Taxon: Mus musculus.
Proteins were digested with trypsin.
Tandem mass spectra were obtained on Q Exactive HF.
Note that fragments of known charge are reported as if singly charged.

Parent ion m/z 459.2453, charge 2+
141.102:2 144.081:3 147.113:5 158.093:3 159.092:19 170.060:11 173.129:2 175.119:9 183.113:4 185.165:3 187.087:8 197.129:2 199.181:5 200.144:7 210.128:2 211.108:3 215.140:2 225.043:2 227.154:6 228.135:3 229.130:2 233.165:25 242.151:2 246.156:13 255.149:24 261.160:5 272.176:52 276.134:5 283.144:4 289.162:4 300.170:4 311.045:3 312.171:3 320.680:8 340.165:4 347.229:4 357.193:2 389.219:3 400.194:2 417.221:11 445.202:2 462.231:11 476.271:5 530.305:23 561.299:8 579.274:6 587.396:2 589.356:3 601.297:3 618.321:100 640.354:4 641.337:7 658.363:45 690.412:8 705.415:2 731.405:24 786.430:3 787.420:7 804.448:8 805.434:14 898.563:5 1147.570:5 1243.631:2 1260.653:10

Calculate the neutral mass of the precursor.
It comes to 916.476 Da, via (m/z − 1.00728) × 2.

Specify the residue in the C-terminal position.
The residue is arginine (R).

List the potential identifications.
WIGVSEAR
Confidence in the match: 99%
Other possibilities: none in contention

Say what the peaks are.
158.093: y1-NH3; 159.092: imm. W; 175.119: y1; 229.130: y2-NH3; 246.156: y2; 272.176: a2; 300.170: b2; 357.193: b3; 445.202: y4-NH3; 462.231: y4; 561.299: y5; 601.297: y6-NH3; 618.321: y6; 731.405: y7

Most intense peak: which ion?
Peak at m/z 618.321, assigned y6: the last 6 residues (GVSEAR), charge 1+.